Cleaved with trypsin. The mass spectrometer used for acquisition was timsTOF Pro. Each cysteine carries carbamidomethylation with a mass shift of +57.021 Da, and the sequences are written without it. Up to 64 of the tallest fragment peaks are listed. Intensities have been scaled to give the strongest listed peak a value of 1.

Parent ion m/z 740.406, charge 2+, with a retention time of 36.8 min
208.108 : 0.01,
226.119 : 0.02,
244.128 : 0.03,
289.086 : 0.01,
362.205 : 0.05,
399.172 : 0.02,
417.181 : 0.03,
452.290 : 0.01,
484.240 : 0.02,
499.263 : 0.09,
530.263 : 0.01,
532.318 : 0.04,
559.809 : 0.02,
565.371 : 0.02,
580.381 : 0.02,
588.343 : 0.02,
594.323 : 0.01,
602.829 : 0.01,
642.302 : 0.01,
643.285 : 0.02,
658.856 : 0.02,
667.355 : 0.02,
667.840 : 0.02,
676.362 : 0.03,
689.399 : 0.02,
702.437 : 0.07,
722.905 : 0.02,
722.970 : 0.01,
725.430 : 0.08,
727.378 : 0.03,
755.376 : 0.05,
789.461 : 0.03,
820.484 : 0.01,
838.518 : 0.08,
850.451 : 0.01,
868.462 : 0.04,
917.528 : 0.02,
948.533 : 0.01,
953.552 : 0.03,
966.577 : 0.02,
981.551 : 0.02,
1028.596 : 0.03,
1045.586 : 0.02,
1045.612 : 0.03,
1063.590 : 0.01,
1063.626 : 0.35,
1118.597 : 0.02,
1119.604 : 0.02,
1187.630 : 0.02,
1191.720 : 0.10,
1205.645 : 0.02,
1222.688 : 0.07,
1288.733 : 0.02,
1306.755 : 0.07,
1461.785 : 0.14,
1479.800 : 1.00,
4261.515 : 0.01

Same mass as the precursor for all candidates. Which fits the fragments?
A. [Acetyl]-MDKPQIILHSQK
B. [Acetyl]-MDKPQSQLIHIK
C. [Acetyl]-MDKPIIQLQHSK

Answer: A, [Acetyl]-MDKPQIILHSQK. Match counts for b and y ions: 19 for A, 10 for B and 11 for C.

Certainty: firm, 99%
Ions assigned:
PQ internal: 226.119
DK internal: 244.128
b2: 289.086
y3: 362.205
b3-H2O: 399.172
b3: 417.181
PQII internal: 452.290
y4: 499.263
y9^2+: 532.318
b9^2+: 559.809
PQIIL internal: 565.371
b10-H2O^2+: 594.323
b5: 642.302
b11^2+: 667.355
PQIILH internal: 702.437
y6: 725.430
a6: 727.378
b6: 755.376
y7: 838.518
b7-H2O: 850.451
b7: 868.462
a8: 953.552
y8: 966.577
b8: 981.551
y9-H2O: 1045.612
y9: 1063.626
b9: 1118.597
b9 M+1: 1119.604
b10-H2O: 1187.630
y10: 1191.720
b10: 1205.645
y11-H2O: 1288.733
y11: 1306.755
precursor: 1479.800